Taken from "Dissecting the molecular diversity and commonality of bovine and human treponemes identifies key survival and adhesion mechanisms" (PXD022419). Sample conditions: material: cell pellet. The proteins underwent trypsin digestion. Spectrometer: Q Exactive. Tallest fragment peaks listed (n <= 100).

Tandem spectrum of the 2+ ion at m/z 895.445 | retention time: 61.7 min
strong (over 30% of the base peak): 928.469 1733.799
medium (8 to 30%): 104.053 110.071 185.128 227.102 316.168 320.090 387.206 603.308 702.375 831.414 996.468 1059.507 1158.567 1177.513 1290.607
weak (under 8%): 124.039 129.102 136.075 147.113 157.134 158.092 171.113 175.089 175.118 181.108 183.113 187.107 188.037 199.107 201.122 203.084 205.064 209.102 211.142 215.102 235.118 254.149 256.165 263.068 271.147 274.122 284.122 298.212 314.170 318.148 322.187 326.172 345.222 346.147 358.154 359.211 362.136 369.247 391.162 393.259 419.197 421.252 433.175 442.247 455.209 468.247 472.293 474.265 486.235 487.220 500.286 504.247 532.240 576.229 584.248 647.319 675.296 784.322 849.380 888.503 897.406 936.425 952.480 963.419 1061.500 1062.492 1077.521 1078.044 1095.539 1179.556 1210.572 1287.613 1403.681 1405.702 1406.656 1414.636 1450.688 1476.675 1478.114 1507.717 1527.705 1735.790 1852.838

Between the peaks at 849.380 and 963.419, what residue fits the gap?
Observed 114.039, residue mass 114.043, matched to asparagine (N).

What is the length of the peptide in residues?
16 residues long.

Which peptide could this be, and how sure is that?
IAMAIIDVNSDEELEK
How sure: confident

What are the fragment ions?
104.053 [imm. M] | 129.102 [y1-H2O+] | 147.113 [y1+] | 157.134 [a2+] | 185.128 [b2+] | 316.168 [b3+] | 359.211 [a4+] | 387.206 [b4+] | 472.293 [a5+] | 500.286 [b5+] | 647.319 [y5+] | 849.380 [y7+] | 963.419 [y8+] | 1062.492 [y9+] | 1177.513 [y10+] | 1290.607 [y11+] | 1403.681 [y12+]
Another precursor seems to contribute: LGMDVVLAHPEGYEVM(+15.99)PEVEEVAR (3+), giving 171.113 [b2+] | 175.118 [y1+] | 345.222 [y3+] | 474.265 [y4+] | 603.308 [y5+] | 702.375 [y6+] | 831.414 [y7+] | 928.469 [y8+]